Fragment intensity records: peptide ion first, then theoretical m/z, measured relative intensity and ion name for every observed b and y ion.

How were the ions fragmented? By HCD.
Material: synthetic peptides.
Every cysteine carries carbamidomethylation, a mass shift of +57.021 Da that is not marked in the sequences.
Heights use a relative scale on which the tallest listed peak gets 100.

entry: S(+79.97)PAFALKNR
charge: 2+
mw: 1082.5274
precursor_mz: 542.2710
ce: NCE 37
mz_values: [175.119, 265.058, 289.162, 301.193, 336.096, 374.727, 410.245, 417.257, 458.772, 530.341, 601.378, 748.446, 819.484, 916.536]
intensity_values: [8, 7, 5, 3, 9, 8, 3, 10, 10, 16, 35, 100, 18, 1]
label: ["y(1)", "b(2)", "y(2)", "y(5)^2", "b(3)", "y(6)^2", "y(7)^2", "y(3)", "y(8)^2", "y(4)", "y(5)", "y(6)", "y(7)", "y(8)"]

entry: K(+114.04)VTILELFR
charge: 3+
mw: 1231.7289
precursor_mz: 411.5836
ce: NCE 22
mz_values: [175.119, 218.139, 222.134, 282.661, 322.187, 335.218, 339.203, 342.214, 395.745, 399.740, 435.271, 443.261, 446.269, 556.345, 564.314, 669.429, 677.398, 790.482, 798.472, 891.530]
intensity_values: [9, 6, 2, 2, 27, 3, 16, 7, 2, 2, 61, 33, 1, 93, 100, 24, 40, 5, 13, 1]
label: ["y(1)", "y(3)^2", "b(3)^2", "y(4)^2", "y(2)", "b(5)^2", "y(5)^2", "b(2)", "y(6)^2", "b(6)^2", "y(3)", "b(3)", "y(7)^2", "b(4)", "y(4)", "b(5)", "y(5)", "y(6)", "b(6)", "y(7)"]

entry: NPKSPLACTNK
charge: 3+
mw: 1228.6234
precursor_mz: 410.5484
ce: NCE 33
mz_values: [131.081, 147.113, 212.103, 214.119, 261.156, 261.621, 262.645, 297.139, 319.187, 340.198, 354.706, 362.203, 402.208, 427.230, 522.234, 524.283, 558.298, 593.271, 637.367, 706.355, 708.404, 803.408, 890.440]
intensity_values: [2, 18, 6, 3, 37, 8, 20, 3, 1, 12, 1, 42, 4, 47, 62, 29, 3, 100, 13, 6, 3, 7, 9]
label: ["y(2)^2", "y(1)", "b(2)", "b(4)^2", "y(2)", "y(4)^2", "b(5)^2", "y(5)^2", "b(6)^2", "b(3)", "b(7)^2", "y(3)", "y(7)^2", "b(4)", "y(4)", "b(5)", "y(10)^2", "y(5)", "b(6)", "y(6)", "b(7)", "y(7)", "y(8)"]

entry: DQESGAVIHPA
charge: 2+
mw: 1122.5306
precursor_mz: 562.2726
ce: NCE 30
mz_values: [187.108, 244.093, 324.167, 373.135, 437.251, 460.167, 517.189, 536.319, 588.226, 607.356, 664.378, 687.294, 751.410, 800.378, 880.452]
intensity_values: [27, 100, 34, 24, 19, 4, 2, 21, 3, 10, 27, 2, 60, 2, 53]
label: ["y(2)", "b(2)", "y(3)", "b(3)", "y(4)", "b(4)", "b(5)", "y(5)", "b(6)", "y(6)", "y(7)", "b(7)", "y(8)", "b(8)", "y(9)"]

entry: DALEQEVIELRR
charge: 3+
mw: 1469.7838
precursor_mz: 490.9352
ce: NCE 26
mz_values: [175.119, 187.071, 300.155, 343.719, 393.253, 444.304, 457.775, 521.804, 586.325, 642.867, 678.386]
intensity_values: [3, 18, 6, 1, 4, 1, 9, 48, 100, 89, 2]
label: ["y(1)", "b(2)", "b(3)", "y(5)^2", "y(6)^2", "y(3)", "y(7)^2", "y(8)^2", "y(9)^2", "y(10)^2", "y(11)^2"]